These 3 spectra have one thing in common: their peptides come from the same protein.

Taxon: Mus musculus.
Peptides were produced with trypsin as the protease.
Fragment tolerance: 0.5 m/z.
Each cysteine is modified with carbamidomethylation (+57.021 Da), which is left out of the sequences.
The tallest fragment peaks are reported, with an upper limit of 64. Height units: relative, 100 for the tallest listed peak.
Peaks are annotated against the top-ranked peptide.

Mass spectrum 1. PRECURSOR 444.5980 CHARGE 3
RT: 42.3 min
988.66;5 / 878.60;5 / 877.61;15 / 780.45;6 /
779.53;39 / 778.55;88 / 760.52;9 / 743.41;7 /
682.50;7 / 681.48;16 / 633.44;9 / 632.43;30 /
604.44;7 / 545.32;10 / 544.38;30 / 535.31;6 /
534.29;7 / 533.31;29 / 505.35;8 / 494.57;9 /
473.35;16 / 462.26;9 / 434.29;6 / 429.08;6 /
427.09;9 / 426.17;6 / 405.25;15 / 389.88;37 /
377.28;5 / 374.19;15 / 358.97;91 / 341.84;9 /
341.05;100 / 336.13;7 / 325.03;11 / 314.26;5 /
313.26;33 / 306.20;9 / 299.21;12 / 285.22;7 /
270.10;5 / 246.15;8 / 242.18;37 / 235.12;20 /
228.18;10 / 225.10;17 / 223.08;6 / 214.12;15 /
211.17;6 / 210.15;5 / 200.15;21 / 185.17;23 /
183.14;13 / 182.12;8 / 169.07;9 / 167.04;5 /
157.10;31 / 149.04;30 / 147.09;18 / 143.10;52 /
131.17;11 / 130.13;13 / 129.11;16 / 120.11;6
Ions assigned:
mz,ion
147.09,y1
246.15,y2
374.19,y4
473.35,y5
544.38,y6
681.48,y7
341.05,y7^2+
778.55,y8
389.88,y8^2+
877.61,y9
143.10,b2
214.12,b3
129.11,y1-H2O
988.66,y10-NH3
299.21,y3-H2O or a4
545.32,y6 M+1
682.50,y7 M+1
779.53,y8 M+1
878.60,y9 M+1
Top candidate: AAALQVPHAVGAVK
Confidence: confident, 99%

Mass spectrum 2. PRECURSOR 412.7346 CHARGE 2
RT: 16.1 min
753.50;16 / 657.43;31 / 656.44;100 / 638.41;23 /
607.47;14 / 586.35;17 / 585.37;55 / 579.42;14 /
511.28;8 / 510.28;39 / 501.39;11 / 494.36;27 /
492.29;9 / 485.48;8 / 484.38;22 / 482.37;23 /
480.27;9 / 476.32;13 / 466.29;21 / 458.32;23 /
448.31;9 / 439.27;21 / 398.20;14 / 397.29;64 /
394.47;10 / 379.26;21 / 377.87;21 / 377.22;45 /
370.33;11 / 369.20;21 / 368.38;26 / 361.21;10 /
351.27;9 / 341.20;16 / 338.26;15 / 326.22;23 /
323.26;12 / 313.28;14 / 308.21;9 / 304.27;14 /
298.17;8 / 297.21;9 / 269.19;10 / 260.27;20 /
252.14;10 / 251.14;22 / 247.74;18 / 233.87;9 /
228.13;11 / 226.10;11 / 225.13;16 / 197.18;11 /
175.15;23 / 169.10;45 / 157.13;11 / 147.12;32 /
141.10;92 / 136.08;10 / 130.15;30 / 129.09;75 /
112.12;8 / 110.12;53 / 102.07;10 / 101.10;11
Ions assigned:
mz,ion
147.12,y1
260.27,y2
397.29,y3
484.38,y4
585.37,y5
656.44,y6
753.50,y7
377.22,y7^2+
169.10,b2
341.20,b4
129.09,y1-H2O
379.26,y3-H2O
466.29,y4-H2O
638.41,y6-H2O
141.10,a2
110.12,imm(H)
398.20,y3 M+1
485.48,y4 M+1
586.35,y5 M+1
657.43,y6 M+1
Top candidate: APATSHLK
Confidence: confident, 99%

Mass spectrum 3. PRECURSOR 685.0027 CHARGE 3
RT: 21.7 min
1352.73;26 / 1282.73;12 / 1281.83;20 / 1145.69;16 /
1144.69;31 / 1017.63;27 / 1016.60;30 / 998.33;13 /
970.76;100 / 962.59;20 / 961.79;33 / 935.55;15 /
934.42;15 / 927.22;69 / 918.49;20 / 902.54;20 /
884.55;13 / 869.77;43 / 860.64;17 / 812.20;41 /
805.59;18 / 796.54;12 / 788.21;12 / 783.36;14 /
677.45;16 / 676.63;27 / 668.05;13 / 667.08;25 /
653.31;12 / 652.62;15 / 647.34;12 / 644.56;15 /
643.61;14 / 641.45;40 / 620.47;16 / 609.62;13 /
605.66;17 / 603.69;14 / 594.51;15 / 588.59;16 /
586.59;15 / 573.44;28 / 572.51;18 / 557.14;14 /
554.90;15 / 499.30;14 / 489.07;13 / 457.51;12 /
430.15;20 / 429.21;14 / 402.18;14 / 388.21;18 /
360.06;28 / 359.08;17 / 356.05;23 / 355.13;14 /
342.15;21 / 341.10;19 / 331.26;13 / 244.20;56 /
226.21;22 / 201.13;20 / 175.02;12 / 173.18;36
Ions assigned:
mz,ion
244.20,y2
331.26,y3
388.21,y4
573.44,y6
902.54,y9
1016.60,y10
1144.69,y11
1281.83,y12
641.45,y12^2+
1352.73,y13
783.36,y15^2+
812.20,y16^2+
869.77,y17^2+
927.22,y18^2+
970.76,y19^2+
201.13,b2
226.21,y2-H2O
499.30,y5-NH3
884.55,y9-H2O
860.64,y17-H2O^2+
173.18,a2
1145.69,y11 M+1
1282.73,y12 M+1
Top candidate: LSDDGNVAHKNSELGQGSPK
Confidence: confident, 99%

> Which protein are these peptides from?
Microtubule-associated protein (Map4, A0A0G2JFH2).

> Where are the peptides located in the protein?
APATSHLK (249-256), AAALQVPHAVGAVK (333-346), LSDDGNVAHKNSELGQGSPK (577-596).

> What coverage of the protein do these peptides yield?
42/1441 residues (3%).